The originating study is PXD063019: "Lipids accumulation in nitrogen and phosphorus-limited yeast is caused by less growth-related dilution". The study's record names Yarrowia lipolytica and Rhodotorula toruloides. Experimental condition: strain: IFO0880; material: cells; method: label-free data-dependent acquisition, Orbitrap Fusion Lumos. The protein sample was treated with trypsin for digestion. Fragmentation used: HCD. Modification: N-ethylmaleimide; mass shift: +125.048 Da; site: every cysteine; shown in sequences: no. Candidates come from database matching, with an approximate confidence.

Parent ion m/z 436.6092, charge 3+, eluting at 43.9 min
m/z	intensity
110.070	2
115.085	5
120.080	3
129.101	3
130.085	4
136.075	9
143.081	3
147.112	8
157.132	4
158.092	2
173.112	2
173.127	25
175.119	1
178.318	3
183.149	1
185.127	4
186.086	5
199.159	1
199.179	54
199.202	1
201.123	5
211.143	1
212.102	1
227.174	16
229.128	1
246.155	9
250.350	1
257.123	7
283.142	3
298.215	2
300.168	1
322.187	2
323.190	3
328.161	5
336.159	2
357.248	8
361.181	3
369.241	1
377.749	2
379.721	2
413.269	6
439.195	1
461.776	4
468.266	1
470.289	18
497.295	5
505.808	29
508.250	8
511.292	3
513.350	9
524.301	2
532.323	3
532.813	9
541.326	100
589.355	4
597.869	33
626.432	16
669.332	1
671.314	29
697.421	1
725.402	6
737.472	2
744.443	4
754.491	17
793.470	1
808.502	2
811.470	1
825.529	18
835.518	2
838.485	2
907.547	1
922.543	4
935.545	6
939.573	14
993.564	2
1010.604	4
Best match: LLAANAQLRPIK
Posterior probability: 99%
Explained intensity: 73%; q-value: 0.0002; Protein match: Mitochondrial DNA polymerase catalytic subunit (FGENESH: predicted gene_3.248, A0A0K3CFF8); Residues: 928-939; Species: Rhodotorula toruloides
Peaks accounted for: AA-CO internal 115.085; y(1)-H2O 129.101; y(1)-NH3 130.085; AA internal 143.081; y(1) 147.112; LA-CO internal 157.132; AN-CO internal 158.092; PI-CO internal 183.149; LA internal 185.127; AN internal 186.086; a(2) 199.179; PI internal 211.143; b(2) 227.174; AAN internal 257.123; b(3) 298.215; AANA internal 328.161; y(3) 357.248; y(6) 2+ 377.749; y(7) 2+ 413.269; y(8)-NH3 2+ 461.776; y(8) 2+ 470.289; y(9)-NH3 2+ 497.295; y(9) 2+ 505.808; y(4) 513.350; y(10)-NH3 2+ 532.813; y(10) 2+ 541.326; y(11)-NH3 2+ 589.355; y(11) 2+ 597.869; y(5) 626.432; y(6)-NH3 737.472; y(6) 754.491; y(7)-NH3 808.502; y(7) 825.529; y(8)-NH3 922.543; y(8) 939.573; y(9) 1010.604